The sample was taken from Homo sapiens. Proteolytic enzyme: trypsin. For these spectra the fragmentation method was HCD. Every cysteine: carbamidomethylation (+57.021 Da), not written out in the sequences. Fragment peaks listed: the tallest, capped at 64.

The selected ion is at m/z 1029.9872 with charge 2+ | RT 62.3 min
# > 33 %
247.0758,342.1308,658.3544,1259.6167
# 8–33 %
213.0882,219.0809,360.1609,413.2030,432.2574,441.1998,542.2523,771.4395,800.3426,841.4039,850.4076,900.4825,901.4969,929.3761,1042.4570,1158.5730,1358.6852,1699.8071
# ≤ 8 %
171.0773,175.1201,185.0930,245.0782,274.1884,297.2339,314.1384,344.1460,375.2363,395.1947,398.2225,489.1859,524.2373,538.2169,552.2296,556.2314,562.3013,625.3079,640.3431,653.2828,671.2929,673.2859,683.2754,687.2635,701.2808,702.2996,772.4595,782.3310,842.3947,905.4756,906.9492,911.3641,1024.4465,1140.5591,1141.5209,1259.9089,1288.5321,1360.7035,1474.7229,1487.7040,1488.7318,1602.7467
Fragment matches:
y1 175.1201
y2 274.1884
y3 375.2363
y4 432.2574
y6 658.3544
y7 771.4395
y8 900.4825
y10 1158.5730
y11 1259.6167
y12 1358.6852
y14 1602.7467
y15 1699.8071
y15++ 850.4076
y16++ 906.9492
b2 247.0758
b3 360.1609
b6 701.2808
b11 1288.5321
y6-H2O 640.3431
y10-H2O 1140.5591
y15-H2O++ 841.4039
b6-H2O 683.2754
a2 219.0809
a6 673.2859
int(PD-CO) 185.0930
int(PD) 213.0882
int(DE) 245.0782
int(PDE) 342.1308
int(DEV) 344.1460
int(PDEV) 441.1998
int(TEEE) 489.1859
int(PDEVTE) 671.2929
Hits:
  DMLPDEVTEEELPEGTVR | very strong
Modified residues: none
Calculated monoisotopic mass: 2057.9463 Da
Bond coverage: 13 of 17
Protein match: Glycosyl-phosphatidylinositol-anchored molecule-like protein (GML, Q99445)
Protein positions: 121-138
Precursor neutral mass: 2057.960 Da